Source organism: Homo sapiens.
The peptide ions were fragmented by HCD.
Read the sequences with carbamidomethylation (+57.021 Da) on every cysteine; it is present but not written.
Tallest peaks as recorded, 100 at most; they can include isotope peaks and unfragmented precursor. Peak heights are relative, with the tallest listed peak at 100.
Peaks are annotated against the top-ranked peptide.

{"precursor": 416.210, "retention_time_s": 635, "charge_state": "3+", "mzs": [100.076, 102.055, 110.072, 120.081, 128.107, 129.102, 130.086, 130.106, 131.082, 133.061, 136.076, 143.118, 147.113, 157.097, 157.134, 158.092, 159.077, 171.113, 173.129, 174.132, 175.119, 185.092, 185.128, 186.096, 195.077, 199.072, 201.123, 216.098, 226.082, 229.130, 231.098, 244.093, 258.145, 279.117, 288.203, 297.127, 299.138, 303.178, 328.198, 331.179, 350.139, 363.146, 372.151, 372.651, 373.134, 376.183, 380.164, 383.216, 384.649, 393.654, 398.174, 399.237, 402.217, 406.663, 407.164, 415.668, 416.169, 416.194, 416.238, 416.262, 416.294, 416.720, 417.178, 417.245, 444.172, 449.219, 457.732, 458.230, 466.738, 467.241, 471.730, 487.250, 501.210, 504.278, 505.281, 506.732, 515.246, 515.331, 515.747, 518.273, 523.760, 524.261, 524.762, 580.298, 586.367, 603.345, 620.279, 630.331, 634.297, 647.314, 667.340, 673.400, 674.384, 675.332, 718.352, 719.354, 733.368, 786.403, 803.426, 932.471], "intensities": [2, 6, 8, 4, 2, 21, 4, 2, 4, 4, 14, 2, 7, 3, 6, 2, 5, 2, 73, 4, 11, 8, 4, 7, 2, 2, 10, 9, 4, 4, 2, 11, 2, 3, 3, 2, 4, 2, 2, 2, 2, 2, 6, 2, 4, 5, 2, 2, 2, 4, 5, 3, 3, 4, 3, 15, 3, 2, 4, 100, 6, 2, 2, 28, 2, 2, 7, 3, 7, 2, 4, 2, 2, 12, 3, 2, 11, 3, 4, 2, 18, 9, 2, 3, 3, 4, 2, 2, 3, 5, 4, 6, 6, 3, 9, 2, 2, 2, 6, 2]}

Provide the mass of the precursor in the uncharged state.
1245.608 Da [(m/z − 1.00728) × 3].

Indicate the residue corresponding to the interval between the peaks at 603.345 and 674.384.
The match is alanine (A): gap 71.039, residue mass 71.037.

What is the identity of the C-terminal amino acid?
It is asparagine (N).

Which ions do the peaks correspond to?
133.06 = y1 +N; 376.18 = y3 +KD; 504.28 = y4 +K; 603.35 = y5 +V; 674.38 = y6 +A; 803.43 = y7 +E; 402.22 = y7++; 932.47 = y8 +E; 466.74 = y8++; 523.76 = y9++ +N; 580.30 = y10++ +L; 201.12 = b2 +SL; 487.25 = y4-NH3; 786.40 = y7-NH3; 457.73 = y8-H2O++; 515.25 = y9-NH3++; 173.13 = a2; 373.13 = int. NEE; 444.17 = int. NEEA; 102.06 = E immonium; 174.13 = a2 isotope; 458.23 = y8-H2O++ isotope; 467.24 = y8++ isotope; 505.28 = y4 isotope; 515.75 = y9-NH3++ isotope; 524.26 = y9++ isotope; 524.76 = y9++ 2nd isotope

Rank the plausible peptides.
SLNEEAVKKDN
Posterior probability: 90%

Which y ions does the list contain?
y1, y3, y4, y5, y6, y7, y8, y9 and y10.